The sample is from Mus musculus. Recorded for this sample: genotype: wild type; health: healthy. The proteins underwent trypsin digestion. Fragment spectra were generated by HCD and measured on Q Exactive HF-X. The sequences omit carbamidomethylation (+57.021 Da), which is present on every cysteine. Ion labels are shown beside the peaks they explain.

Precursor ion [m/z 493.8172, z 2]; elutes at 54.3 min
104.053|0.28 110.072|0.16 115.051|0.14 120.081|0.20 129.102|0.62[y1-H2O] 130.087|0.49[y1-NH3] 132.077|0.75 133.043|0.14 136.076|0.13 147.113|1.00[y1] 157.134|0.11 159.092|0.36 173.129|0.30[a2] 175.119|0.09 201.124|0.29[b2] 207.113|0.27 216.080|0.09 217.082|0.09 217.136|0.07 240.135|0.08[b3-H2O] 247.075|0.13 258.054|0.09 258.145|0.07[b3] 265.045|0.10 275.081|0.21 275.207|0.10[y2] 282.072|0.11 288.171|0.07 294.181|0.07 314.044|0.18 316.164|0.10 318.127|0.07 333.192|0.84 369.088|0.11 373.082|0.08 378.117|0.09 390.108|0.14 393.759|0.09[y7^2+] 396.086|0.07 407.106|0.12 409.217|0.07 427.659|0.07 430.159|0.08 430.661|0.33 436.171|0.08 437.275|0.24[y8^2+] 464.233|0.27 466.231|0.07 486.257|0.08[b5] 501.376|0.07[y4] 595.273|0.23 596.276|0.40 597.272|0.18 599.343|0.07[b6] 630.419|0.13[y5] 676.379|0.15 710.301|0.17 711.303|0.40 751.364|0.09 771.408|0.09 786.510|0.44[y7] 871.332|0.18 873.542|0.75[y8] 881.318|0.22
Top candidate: ISGVELLKK
Posterior probability: 99%
Also possible: n/a
Bond coverage: 8 of 8; Order not fixed by the main ion series: none
Probable co-eluting peptide: NCDMMWK, charge 2, m/z 492.69; its peaks: b2 275.081, y2 333.192, b3 390.108, y3 464.233, y4 595.273, y5 710.301